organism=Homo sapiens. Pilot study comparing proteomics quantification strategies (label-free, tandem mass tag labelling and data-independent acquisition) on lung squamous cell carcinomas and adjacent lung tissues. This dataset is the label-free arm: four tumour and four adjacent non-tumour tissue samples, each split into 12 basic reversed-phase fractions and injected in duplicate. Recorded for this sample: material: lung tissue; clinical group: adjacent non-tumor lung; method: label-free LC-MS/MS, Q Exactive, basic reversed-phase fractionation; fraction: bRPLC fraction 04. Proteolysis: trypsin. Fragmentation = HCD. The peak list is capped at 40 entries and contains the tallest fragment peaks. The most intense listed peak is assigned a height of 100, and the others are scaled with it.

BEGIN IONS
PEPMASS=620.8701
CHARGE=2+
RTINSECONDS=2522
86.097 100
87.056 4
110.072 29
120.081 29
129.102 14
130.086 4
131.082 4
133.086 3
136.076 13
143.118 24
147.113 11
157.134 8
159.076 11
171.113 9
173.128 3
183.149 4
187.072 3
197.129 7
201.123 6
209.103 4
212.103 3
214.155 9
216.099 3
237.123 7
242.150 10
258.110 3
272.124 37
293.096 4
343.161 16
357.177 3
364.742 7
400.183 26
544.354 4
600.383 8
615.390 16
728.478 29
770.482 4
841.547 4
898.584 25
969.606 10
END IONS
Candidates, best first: {"[Carbamyl]-DLAGIIAIQRK": 0.99}
Modified residues: carbamylation on the N-terminus
Theoretical neutral mass: 1239.7299 Da
Mass error: -3.4 ppm
Share of listed intensity explained: 66%
From protein: Spectrin beta chain, erythrocytic (SPTB, P11277)
Protein's organism: Homo sapiens
Observed mass: 1239.726 Da
Order taken from the database: D1-L2, I8-R10
Labelled peaks:
ion	m/z
y1+	147.11
y4+	544.35
y5+	615.39
y6+	728.48
y6++	364.74
y8+	898.58
b2+	272.12
b3+	343.16
b4+	400.18
y1-H2O+	129.10
y1-NH3+	130.09
internal-GI-CO	143.12
internal-GI	171.11
internal-IQ-CO	214.16
internal-IQ	242.15
immonium L/I	86.10